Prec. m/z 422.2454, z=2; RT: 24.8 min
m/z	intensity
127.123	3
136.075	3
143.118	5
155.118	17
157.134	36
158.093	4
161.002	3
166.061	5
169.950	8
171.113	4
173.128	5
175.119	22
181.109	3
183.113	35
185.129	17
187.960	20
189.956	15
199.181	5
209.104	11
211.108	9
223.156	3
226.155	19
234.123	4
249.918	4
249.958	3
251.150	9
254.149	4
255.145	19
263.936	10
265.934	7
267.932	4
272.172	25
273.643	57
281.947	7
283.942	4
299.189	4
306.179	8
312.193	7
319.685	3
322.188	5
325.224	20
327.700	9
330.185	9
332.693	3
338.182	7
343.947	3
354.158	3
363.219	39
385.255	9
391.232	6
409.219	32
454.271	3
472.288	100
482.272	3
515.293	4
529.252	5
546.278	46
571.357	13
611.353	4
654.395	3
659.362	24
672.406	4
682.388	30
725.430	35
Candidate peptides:
- ALIHAYR (prob. 98%)
PTMs: none
Theoretical neutral mass: 842.4763 Da
Mass error: -0.0 ppm
Explained intensity: 31%
Protein's organism: Echinicola pacifica
Precursor neutral mass: 842.476 Da
Order not shown by the fragments: A1-L2
Assigned peaks:
127.123	3	none
136.075	3	Imm-Y
143.118	5	none
155.118	17	none
157.134	36	a2
158.093	4	y1-NH3
161.002	3	none
166.061	5	none
169.950	8	none
171.113	4	none
173.128	5	none
175.119	22	y1
181.109	3	none
183.113	35	none
185.129	17	b2
187.960	20	none
189.956	15	none
199.181	5	none
209.104	11	none
211.108	9	none
223.156	3	none
226.155	19	none
234.123	4	none
249.918	4	none
249.958	3	none
251.150	9	none
254.149	4	none
255.145	19	none
263.936	10	none
265.934	7	none
267.932	4	none
272.172	25	none
273.643	57	y4^2
281.947	7	none
283.942	4	none
299.189	4	none
306.179	8	none
312.193	7	none
319.685	3	none
322.188	5	int. IHA
325.224	20	none
327.700	9	none
330.185	9	y5^2
332.693	3	none
338.182	7	y2
343.947	3	none
354.158	3	none
363.219	39	none
385.255	9	none
391.232	6	none
409.219	32	y3
454.271	3	none
472.288	100	none
482.272	3	none
515.293	4	none
529.252	5	y4-NH3
546.278	46	y4
571.357	13	none
611.353	4	none
654.395	3	none
659.362	24	y5
672.406	4	none
682.388	30	none
725.430	35	none

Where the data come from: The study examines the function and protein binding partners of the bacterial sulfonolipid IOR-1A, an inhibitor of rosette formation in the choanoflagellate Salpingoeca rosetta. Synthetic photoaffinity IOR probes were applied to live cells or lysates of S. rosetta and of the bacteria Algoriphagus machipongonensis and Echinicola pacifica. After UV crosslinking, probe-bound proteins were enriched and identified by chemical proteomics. Peptides were generated by digestion with trypsin.